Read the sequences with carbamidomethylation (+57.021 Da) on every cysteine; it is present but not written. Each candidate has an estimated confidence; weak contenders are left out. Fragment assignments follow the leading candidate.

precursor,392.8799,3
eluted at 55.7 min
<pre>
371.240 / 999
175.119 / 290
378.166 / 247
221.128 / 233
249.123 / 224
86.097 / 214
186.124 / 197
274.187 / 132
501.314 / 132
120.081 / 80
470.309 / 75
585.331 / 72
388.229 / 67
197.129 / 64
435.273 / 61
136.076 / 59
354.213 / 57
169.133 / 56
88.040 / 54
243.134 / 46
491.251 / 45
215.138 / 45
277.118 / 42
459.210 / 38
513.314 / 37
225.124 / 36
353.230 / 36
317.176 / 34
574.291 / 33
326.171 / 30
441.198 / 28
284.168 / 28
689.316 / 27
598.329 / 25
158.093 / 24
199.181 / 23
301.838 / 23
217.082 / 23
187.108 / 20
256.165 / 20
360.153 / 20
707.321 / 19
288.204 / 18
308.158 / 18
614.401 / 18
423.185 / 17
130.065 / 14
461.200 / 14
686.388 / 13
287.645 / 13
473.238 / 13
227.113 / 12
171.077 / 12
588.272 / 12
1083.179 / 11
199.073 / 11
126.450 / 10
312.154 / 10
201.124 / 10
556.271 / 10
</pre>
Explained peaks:
y1 +R 175.119
y2 +V 274.187
y3 +P 371.240
y3^2 186.124
y4 +V 470.309
y5 +D 585.331
y6 +T 686.388
b2 +TF 249.123
b3 +E 378.166
b4 +L 491.251
b6 +TD 707.321
y1-NH3 158.093
y3-H2O 353.230
y3-NH3 354.213
y5-H2O^2 284.168
b3-H2O 360.153
b4-H2O 473.238
b5-H2O 574.291
b6-H2O 689.316
a2 221.128
internal VP-CO 169.133
internal VP 197.129
internal TD-H2O 199.073
internal LT 215.138
internal TD 217.082
internal EL-H2O 225.124
internal EL 243.134
internal FE 277.118
internal DVP 312.154
internal ELTD 459.210
immonium L/I 86.097
immonium D 88.040
immonium F 120.081
Peptide: TFELTDVPVR
Chance of being right: 0.99
Modified residues: none | Calculated monoisotopic mass: 1175.6186 Da | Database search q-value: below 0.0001 | Taxon: Sordaria macrospora | Measured neutral mass: 1175.618 Da

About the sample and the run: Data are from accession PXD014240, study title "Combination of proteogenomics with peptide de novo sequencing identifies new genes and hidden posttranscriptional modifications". In terms of species, the sample is from Sordaria macrospora. The sample: strain: R19027 (wild type); genotype: wild type; genome: PRJNA391581; material: mycelium; time: 7 days; medium: BMM liquid medium; method: trypsin digestion, pH 8. The enzyme used for digestion was trypsin.